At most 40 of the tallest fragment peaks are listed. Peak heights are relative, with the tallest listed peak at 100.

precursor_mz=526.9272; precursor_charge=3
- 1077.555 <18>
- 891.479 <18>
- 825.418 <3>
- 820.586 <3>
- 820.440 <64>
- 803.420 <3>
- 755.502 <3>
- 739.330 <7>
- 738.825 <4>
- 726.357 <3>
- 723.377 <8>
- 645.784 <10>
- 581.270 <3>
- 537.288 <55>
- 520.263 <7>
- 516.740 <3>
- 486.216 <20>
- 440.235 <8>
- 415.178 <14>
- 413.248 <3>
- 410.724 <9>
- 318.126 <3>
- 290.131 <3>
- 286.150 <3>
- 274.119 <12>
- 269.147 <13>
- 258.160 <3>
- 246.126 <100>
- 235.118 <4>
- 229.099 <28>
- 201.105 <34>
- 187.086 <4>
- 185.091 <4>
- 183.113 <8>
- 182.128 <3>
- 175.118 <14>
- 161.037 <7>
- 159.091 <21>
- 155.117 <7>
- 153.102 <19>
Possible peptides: {"C[+57.0215]LPMWAPSVPHQR": "99%"}
Formula: C70H107N21O17S2
Monoisotopic mass: 1577.7595 Da
Precursor mass error: +0.2 ppm
Intensity explained: 81%
Cleavages seen: 7 of 12
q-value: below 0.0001
From protein: 6-phosphogluconolactonase (pgl, Q9X2N2)
Location: 171-183
Precursor neutral mass: 1577.760 Da
Assigned peaks: 159.091 Imm-W; 175.118 y1; 185.091 int(PS); 201.105 int(PM-CO); 229.099 int(PM); 235.118 int(PH); 246.126 a2; 269.147 y4++; 274.119 b2; 286.150 y2-NH3; 290.131 int(MW-CO); 318.126 int(MW); 410.724 y7++; 415.178 int(PMW); 440.235 y3; 486.216 int(PMWA); 520.263 y4-NH3; 537.288 y4; 803.420 y7-NH3; 820.440 y7; 891.479 y8; 1077.555 y9

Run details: The sample comes from Pseudomonas aeruginosa PAO1. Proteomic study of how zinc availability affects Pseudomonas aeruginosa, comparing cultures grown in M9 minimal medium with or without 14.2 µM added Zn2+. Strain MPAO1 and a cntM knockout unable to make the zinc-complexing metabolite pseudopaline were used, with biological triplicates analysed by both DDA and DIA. Sample details: material: cells; medium: M9 minimal medium; time: 16 h (mid-log phase). The proteins had been digested by trypsin. Acquisition was done on Q Exactive.